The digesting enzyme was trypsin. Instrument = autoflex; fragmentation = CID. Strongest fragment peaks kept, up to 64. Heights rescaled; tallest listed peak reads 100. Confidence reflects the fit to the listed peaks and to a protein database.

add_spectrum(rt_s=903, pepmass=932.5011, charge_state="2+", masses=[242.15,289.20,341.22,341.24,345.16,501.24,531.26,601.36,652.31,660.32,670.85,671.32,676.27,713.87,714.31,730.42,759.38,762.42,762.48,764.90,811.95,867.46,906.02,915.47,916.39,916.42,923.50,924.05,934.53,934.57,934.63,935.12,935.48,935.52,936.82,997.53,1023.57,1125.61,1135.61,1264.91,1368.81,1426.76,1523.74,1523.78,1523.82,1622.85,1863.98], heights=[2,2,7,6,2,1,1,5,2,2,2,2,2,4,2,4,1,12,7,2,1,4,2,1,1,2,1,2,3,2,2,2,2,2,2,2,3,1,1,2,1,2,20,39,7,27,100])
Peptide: [+57.0215]-AIVPSGASTGVHEALELR
Probability correct: 0.35
Other possibilities: something else (0.65)
Observed mass: 1862.988 Da
Ions assigned: 601.36 [y5], 730.42 [y6], 867.46 [y7], 1023.57 [y9], 713.87 [y14++], 1523.78 [y15], 1622.85 [y16], 242.15 [b2], 341.22 [b3], 997.53 [b11], 923.50 [p-H2O++], 1863.98 [p]